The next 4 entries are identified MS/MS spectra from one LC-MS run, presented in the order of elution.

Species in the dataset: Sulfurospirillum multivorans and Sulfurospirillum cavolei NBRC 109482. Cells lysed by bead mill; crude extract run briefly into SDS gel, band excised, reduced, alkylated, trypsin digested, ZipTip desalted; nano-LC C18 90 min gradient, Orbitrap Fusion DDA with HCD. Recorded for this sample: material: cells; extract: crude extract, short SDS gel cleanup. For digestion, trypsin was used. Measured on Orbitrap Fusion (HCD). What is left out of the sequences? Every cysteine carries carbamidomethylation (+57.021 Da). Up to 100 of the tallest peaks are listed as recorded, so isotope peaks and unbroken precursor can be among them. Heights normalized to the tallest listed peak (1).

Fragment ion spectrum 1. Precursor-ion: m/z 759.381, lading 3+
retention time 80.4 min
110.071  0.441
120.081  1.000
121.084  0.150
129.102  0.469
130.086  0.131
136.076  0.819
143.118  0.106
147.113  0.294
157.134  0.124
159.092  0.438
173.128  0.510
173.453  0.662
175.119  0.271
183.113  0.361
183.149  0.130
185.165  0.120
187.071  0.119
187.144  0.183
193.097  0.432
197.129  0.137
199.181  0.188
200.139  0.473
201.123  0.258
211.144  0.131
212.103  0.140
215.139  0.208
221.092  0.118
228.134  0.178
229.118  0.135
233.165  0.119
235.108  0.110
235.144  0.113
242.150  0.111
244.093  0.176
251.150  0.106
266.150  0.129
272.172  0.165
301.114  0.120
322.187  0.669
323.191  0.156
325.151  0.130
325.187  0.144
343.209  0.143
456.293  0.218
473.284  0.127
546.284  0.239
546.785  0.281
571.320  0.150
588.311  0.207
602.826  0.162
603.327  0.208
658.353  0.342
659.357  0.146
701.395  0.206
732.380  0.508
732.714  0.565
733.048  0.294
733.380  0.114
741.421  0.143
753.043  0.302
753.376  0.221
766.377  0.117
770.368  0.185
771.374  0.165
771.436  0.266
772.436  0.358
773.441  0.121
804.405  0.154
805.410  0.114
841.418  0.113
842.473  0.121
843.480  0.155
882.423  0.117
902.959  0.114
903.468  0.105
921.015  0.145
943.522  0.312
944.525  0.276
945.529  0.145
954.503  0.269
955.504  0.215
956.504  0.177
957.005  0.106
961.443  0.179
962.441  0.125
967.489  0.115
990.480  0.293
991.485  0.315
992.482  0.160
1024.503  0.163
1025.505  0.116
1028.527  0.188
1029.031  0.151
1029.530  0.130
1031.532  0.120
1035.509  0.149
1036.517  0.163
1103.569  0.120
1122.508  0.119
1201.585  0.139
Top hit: EGYHVDLFIDGEQALDALNR picked at isotope +1 - highly likely, 85%
PTMs: none
Elemental formula: C100H151N27O34
Species: Sulfurospirillum multivorans
Assigned peaks:
ion	m/z
Imm-H	110.071
Imm-F	120.081
Imm-F isotope	121.084
Imm-Y	136.076
y1	175.119
b2	187.071
y4	473.284
y5	588.311
y6	701.395
precursor-18(3+)	753.043
precursor-18(3+) isotope	753.376
y7	772.436
y7 isotope	773.441
b8	961.443
b8 isotope	962.441
y18-17(2+)	1036.517
y11	1201.585

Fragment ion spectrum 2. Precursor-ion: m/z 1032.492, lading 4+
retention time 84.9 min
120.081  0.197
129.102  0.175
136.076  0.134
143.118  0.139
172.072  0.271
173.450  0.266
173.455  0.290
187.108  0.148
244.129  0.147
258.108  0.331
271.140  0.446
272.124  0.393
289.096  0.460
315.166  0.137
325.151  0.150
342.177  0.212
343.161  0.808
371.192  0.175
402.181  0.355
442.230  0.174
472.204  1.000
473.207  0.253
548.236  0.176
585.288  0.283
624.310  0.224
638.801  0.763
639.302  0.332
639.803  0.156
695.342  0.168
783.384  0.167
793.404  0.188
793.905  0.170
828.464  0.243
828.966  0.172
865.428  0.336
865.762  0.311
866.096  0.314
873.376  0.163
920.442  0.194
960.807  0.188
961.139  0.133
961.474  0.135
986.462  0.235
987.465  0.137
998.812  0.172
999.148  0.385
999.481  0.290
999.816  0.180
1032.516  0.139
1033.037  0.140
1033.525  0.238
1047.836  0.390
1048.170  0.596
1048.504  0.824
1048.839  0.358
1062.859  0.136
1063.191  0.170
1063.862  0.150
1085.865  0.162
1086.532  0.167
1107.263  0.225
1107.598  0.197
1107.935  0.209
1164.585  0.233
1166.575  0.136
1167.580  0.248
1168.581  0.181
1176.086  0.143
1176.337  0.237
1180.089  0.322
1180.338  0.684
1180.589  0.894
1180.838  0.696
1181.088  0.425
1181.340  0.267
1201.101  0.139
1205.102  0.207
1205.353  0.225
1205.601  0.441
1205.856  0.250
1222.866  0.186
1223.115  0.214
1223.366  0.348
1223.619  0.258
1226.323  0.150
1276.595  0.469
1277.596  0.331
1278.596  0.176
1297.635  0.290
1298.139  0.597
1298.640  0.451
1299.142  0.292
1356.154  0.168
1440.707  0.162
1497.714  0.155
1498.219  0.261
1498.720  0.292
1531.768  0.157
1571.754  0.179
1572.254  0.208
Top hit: DVQEICQIFN(+0.98)GIDPADEGPKGWAPVLPMQHYSMGGIR - highly likely, 90%
PTMs: deamidation on N10
Elemental formula: C182H276N48O56S3
Species: Sulfurospirillum multivorans
Assigned peaks:
ion	m/z
Imm-F	120.081
Imm-Y	136.076
a2	187.108
a3	315.166
b3-18	325.151
b3	343.161
internal QEI	371.192
internal ICQ	402.181
b4	472.204
b4 isotope	473.207
b5	585.288
y11(2+)	638.801
y11(2+) isotope	639.302
y11(2+) 2nd isotope	639.803
y12(2+)	695.342
y7	783.384
y14(2+)	793.404
y14(2+) isotope	793.905
y24(3+)	865.428
y24(3+) isotope	865.762
y24(3+) 2nd isotope	866.096
b7	873.376
y8	920.442
b8	986.462
b8 isotope	987.465
y28(3+)	998.812
y28(3+) isotope	999.148
y28(3+) 2nd isotope	999.481
y28(3+) 3rd isotope	999.816
y29(3+)	1047.836
y29(3+) isotope	1048.170
y29(3+) 2nd isotope	1048.504
y29(3+) 3rd isotope	1048.839
y11	1276.595
y11 isotope	1277.596
y11 2nd isotope	1278.596
y24(2+)	1297.635
y24(2+) isotope	1298.139
y24(2+) 2nd isotope	1298.640
y24(2+) 3rd isotope	1299.142
y28(2+)	1497.714
y28(2+) isotope	1498.219
y28(2+) 2nd isotope	1498.720

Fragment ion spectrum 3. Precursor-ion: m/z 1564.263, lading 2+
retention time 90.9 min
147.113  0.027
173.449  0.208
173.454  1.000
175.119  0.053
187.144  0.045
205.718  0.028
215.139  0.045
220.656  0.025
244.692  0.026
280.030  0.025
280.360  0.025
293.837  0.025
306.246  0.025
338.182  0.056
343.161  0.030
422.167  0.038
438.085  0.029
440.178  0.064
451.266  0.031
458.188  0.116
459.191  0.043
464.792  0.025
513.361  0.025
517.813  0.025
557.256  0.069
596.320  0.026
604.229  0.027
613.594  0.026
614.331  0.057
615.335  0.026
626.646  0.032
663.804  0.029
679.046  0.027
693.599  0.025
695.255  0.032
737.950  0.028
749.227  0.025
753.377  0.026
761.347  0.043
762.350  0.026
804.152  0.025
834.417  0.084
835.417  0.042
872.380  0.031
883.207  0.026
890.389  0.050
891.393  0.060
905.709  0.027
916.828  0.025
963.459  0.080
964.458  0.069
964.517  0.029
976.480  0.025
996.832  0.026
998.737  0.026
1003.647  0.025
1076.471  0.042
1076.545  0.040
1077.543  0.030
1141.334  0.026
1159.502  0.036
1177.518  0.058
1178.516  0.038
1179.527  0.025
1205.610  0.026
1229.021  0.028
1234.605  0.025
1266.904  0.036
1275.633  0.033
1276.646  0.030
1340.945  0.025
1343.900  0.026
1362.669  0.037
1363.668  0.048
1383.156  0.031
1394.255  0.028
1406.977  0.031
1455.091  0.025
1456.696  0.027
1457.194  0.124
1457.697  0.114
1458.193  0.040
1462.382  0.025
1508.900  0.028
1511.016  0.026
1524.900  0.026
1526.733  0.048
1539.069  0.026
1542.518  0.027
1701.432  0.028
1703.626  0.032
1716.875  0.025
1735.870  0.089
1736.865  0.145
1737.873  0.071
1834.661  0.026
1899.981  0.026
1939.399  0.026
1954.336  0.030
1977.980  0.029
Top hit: TLPGSTDVGFEWTPIYSAQIEGYYLYR picked at isotope +1 - highly likely, 90%
PTMs: none
Elemental formula: C147H208N32O44
Species: Sulfurospirillum multivorans
Assigned peaks:
ion	m/z
y1	175.119
a2	187.144
b2	215.139
y2	338.182
y3	451.266
y4-18	596.320
y4	614.331
y4 isotope	615.335
b8-18	753.377
y6	834.417
y6 isotope	835.417
y7	963.459
y7 isotope	964.458
y8	1076.545
y8 isotope	1077.543
y10	1275.633
y10 isotope	1276.646
y11	1362.669
y11 isotope	1363.668
y25(2+)	1456.696
y25(2+) isotope	1457.194
y25(2+) 2nd isotope	1457.697
y25(2+) 3rd isotope	1458.193
y14	1735.870
y14 isotope	1736.865
y14 2nd isotope	1737.873

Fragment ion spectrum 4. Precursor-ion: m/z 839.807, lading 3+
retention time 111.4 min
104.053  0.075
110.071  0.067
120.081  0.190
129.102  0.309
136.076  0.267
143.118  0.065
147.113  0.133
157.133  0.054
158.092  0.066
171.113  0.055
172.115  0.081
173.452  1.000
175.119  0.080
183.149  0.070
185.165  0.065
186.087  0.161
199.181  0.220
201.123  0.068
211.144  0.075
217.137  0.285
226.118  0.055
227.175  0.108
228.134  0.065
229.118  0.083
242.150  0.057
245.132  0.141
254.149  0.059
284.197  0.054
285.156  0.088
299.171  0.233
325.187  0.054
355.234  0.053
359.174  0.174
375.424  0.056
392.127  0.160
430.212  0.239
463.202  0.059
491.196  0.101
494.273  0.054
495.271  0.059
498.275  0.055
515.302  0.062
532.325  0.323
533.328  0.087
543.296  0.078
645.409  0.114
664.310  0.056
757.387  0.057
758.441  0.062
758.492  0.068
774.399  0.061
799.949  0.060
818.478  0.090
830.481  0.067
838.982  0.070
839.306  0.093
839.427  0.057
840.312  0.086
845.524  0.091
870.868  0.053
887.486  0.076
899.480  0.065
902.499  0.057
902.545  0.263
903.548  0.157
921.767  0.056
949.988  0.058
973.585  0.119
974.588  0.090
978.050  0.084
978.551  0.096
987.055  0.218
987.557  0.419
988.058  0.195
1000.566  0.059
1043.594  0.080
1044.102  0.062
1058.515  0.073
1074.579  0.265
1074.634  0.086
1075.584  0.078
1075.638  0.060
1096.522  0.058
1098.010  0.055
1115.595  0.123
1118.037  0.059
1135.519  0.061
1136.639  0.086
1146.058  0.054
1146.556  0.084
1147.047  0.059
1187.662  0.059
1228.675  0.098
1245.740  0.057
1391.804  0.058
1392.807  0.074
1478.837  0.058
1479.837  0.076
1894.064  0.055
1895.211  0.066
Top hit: MLNALPIFHSFGLTAGSLLPIFR picked at isotope +2 - almost certain, 99%
PTMs: none
Elemental formula: C120H187N29O28S
Assigned peaks:
ion	m/z
Imm-M	104.053
Imm-H	110.071
Imm-F	120.081
y1-17	158.092
y1	175.119
a2	217.137
b2	245.132
internal LNA	299.171
b3	359.174
b4	430.212
internal PIFH	495.271
y4-17	515.302
y4	532.325
y4 isotope	533.328
b5	543.296
y5	645.409
y6	758.492
y7	845.524
y8	902.545
y8 isotope	903.548
y9	973.585
y9 isotope	974.588
y18-18(2+)	978.050
y18-18(2+) isotope	978.551
y18(2+)	987.055
y18(2+) isotope	987.557
y18(2+) 2nd isotope	988.058
y19(2+)	1043.594
y19(2+) isotope	1044.102
y10	1074.634
y10 isotope	1075.638
y13	1391.804
y13 isotope	1392.807
y14	1478.837
y14 isotope	1479.837